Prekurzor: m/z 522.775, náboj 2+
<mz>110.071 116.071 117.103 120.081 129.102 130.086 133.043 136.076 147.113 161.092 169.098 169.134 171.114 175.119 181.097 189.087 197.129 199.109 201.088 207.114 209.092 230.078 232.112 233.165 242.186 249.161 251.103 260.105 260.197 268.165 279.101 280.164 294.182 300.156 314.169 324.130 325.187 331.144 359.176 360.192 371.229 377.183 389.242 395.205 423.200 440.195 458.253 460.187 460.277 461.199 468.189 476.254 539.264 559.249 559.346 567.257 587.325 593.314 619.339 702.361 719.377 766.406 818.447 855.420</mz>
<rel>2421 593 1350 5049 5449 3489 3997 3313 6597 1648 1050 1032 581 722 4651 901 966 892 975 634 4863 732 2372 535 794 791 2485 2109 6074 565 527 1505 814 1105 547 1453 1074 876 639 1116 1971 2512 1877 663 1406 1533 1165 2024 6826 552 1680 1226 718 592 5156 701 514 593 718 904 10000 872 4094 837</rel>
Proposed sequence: EPVC(+57.02)VAELK
Estimated probability: 99%
Runners-up: -
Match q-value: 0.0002; Observed mass: 1043.535 Da; Order not shown by the fragments: none
Explained peaks: 129.10 -> y1-H2O, 130.09 -> y1-NH3, 133.04 -> imm(C(cam)), 147.11 -> y1, 169.13 -> int PV-CO, 171.11 -> int VA, 197.13 -> int PV, 199.11 -> a2, 201.09 -> int AE, 209.09 -> b2-H2O, 232.11 -> int VC(+57.02)-CO, 242.19 -> y2-H2O, 260.11 -> int VC(+57.02), 260.20 -> y2, 300.16 -> int VAE, 314.17 -> int AEL, 331.14 -> int C(+57.02)VA, 359.18 -> int VC(+57.02)V, 360.19 -> y6 2+, 371.23 -> y3-H2O, 389.24 -> y3, 458.25 -> y8 2+, 460.19 -> int C(+57.02)VAE, 460.28 -> y4, 468.19 -> b4-H2O, 559.35 -> y5, 567.26 -> b5-H2O, 719.38 -> y6, 818.45 -> y7

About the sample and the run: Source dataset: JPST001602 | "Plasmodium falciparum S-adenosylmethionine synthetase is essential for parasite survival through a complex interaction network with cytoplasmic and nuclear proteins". The sample: organism: Plasmodium falciparum; strain: NF54; extract: streptavidin pull-down of biotinylated proteins; method: nanoLC-MS/MS Orbitrap Exploris 480 DDA positive mode. The peptides come from proteins digested with trypsin. Fragmentation technique: HCD.